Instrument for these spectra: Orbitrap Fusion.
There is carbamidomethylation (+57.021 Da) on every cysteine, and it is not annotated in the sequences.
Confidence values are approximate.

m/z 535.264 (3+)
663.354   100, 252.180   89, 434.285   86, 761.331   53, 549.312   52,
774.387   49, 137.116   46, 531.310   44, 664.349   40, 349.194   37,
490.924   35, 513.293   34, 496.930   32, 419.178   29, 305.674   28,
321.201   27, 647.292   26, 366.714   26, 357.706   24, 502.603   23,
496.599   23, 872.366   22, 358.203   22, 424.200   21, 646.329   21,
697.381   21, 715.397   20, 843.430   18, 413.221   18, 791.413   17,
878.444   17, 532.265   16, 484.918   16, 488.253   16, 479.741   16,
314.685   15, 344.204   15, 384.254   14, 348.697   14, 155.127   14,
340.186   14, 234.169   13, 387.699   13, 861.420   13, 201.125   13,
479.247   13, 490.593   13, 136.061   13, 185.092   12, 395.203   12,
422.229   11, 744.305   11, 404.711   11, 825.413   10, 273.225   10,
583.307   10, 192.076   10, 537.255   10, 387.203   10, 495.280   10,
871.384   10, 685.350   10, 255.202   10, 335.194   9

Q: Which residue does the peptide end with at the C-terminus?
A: K (lysine).

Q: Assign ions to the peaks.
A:
- 155.127: y1
- 252.180: y2
- 419.178: y3
- 532.265: y4
- 647.292: y5
- 761.331: y6
- 273.225: b2
- 137.116: b2²⁺
- 531.310: b4
- 314.685: b5²⁺
- 715.397: b6
- 358.203: b6²⁺
- 422.229: b7²⁺
- 479.247: b8²⁺
- 234.169: y2-H2O
- 321.201: y3-H3PO4
- 434.285: y4-H3PO4
- 549.312: y5-H3PO4
- 663.354: y6-H3PO4
- 744.305: y6-NH3
- 791.413: y7-H3PO4
- 871.384: y7-H2O
- 872.366: y7-NH3
- 878.444: y8-H3PO4
- 488.253: y9-H3PO4²⁺
- 685.350: y12-H3PO4²⁺
- 384.254: b3-H2O
- 697.381: b6-H2O
- 349.194: b6-H2O²⁺
- 413.221: b7-H2O²⁺
- 502.603: p-H3PO4³⁺
- 185.092: int(PS)
- 395.203: int(K[Label:13C(6)15N(2)]EE)
- 664.349: y6-H3PO4 isotope

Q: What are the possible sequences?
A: K[Label:13C(6)15N(2)]K[Label:13C(6)15N(2)]EEPSQNDIS[Phospho]PK[Label:13C(6)15N(2)]
Conf.: 99%
Alternatives: none in contention